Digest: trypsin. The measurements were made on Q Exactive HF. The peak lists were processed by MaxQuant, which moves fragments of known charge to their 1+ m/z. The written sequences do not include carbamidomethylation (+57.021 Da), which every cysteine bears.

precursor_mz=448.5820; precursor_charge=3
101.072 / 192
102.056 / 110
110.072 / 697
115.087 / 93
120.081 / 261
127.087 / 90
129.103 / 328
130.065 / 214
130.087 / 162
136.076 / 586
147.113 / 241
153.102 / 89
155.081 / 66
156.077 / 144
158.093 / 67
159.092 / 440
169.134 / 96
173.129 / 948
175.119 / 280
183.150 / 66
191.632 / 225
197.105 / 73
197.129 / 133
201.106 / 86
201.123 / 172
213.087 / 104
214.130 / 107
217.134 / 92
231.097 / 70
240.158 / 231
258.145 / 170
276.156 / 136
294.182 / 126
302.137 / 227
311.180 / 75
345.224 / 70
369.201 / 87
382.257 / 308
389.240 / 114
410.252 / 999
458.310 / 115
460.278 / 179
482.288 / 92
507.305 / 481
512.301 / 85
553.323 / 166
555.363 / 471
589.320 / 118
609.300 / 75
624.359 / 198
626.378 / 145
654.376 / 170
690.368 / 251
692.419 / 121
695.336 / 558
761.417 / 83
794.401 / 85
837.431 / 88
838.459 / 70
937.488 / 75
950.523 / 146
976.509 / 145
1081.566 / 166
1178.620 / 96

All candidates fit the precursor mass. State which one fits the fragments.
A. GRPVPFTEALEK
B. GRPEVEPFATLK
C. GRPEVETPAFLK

Best fit: A
Matching b and y ions: 12 for A, 3 for B and 4 for C.

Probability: 99%
Peak identities: [(102.056, "immonium E"), (120.081, "immonium F"), (129.103, "y1-H2O"), (130.087, "y1-NH3"), (147.113, "y1"), (197.105, "b2-NH3"), (214.130, "b2"), (258.145, "y2-H2O"), (276.156, "y2"), (294.182, "int(PVP)"), (302.137, "int(TEA)"), (311.180, "b3"), (382.257, "a4"), (389.240, "y3"), (410.252, "b4"), (460.278, "y4"), (507.305, "b5"), (589.320, "y5"), (626.378, "a6"), (654.376, "b6"), (690.368, "y6"), (837.431, "y7"), (937.488, "b9-H2O")]